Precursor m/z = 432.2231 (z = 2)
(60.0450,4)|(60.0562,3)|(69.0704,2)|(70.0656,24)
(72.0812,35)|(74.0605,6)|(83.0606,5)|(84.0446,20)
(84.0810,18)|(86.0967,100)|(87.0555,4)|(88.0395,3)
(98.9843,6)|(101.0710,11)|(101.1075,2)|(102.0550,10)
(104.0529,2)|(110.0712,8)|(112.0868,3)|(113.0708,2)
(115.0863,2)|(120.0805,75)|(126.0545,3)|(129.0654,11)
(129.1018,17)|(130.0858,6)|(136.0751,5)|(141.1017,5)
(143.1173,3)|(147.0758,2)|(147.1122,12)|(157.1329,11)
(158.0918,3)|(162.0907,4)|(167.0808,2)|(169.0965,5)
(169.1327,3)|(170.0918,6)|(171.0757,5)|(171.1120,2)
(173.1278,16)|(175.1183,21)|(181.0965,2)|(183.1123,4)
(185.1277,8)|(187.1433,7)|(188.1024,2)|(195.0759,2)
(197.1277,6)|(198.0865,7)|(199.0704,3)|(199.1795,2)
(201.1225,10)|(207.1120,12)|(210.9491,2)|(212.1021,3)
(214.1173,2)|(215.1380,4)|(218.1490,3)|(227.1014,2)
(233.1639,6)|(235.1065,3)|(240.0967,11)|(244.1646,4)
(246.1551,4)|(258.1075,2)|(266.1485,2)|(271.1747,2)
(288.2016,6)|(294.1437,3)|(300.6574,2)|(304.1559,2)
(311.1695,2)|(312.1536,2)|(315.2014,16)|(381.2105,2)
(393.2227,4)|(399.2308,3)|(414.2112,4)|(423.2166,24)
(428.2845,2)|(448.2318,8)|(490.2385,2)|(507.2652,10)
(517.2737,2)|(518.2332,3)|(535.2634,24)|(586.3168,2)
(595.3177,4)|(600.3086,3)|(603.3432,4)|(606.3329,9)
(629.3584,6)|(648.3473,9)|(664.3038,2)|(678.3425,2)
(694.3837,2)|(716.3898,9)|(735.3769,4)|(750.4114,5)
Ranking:
  QSLSC(cam)LR: 98%
Modifications: carbamidomethylation on C5
Formula: C34H62N12O12S
Calculated monoisotopic mass: 862.4331 Da
Explained intensity: 33%
Cleavages seen: 6 of 6
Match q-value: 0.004
Measured neutral mass: 862.432 Da
Residues whose order the peaks leave open: none
Fragment ions: 60.0450 -> imm. S, 84.0446 -> imm. Q-NH3, 86.0967 -> imm. L/I, 101.0710 -> a1, 112.0868 -> imm. R-NH3, 158.0918 -> y1-NH3, 175.1183 -> y1, 188.1024 -> a2, 198.0865 -> b2-H2O, 199.0704 -> b2-NH3, 271.1747 -> y2-NH3, 288.2016 -> y2, 311.1695 -> b3-H2O, 312.1536 -> b3-NH3, 423.2166 -> parent-H2O^2+, 448.2318 -> y3, 518.2332 -> y4-NH3, 535.2634 -> y4, 648.3473 -> y5, 735.3769 -> y6

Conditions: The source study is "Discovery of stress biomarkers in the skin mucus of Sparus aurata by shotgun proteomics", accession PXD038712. Source species: Sparus aurata. Conditions of this sample: material: skin mucus; treatment: hypoxia. Digestion was done with trypsin. The data come from Q Exactive.